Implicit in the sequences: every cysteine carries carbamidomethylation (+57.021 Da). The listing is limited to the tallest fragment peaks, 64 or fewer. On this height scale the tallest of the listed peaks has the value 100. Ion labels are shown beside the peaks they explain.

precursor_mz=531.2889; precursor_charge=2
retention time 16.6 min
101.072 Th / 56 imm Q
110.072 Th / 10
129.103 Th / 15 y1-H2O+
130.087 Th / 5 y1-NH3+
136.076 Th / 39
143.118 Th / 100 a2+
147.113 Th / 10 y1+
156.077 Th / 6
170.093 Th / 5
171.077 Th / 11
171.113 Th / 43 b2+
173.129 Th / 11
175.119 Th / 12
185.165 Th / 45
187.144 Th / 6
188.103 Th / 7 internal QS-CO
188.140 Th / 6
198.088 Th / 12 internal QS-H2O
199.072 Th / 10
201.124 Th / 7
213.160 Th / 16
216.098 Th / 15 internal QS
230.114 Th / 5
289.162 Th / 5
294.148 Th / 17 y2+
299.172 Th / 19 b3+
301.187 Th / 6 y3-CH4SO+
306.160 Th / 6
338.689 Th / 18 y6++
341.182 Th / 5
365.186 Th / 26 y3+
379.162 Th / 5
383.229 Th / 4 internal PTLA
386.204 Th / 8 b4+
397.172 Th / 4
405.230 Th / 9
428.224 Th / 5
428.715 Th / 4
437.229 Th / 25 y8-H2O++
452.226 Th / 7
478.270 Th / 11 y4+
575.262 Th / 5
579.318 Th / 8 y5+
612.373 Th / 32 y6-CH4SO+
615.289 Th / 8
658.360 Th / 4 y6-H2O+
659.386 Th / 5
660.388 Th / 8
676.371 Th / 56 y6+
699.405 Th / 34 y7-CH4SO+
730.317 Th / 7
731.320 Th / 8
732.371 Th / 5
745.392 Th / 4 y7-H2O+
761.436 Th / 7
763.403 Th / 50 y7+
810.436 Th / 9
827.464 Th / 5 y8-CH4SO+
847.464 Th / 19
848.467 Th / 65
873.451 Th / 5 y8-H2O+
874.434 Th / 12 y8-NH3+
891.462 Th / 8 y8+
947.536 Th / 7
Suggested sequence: GLQSPTLAM(ox)K
How sure: 99%
Mods: oxidation on M9
Molecular formula: C45H80N12O15S
Theoretical neutral mass: 1060.5587 Da
Error: +4.3 ppm
Intensity explained: 61%
Bond coverage: 8 of 9
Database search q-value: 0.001
Neutral mass: 1060.563 Da
Order not fixed by the main ion series: G1-L2

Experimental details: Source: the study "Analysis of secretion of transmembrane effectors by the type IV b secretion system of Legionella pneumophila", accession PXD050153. The specimen is from Legionella pneumophila. Sucrose gradient membrane fractionation into 12 fractions, optional 8 M urea extraction, SDS-PAGE, in-gel trypsin/chymotrypsin digestion; Easy-nLC 1200 reversed phase 57 or 87 min gradient, Q Exactive HF data-dependent HCD. The protease used was trypsin. Tandem mass spectra were obtained by HCD.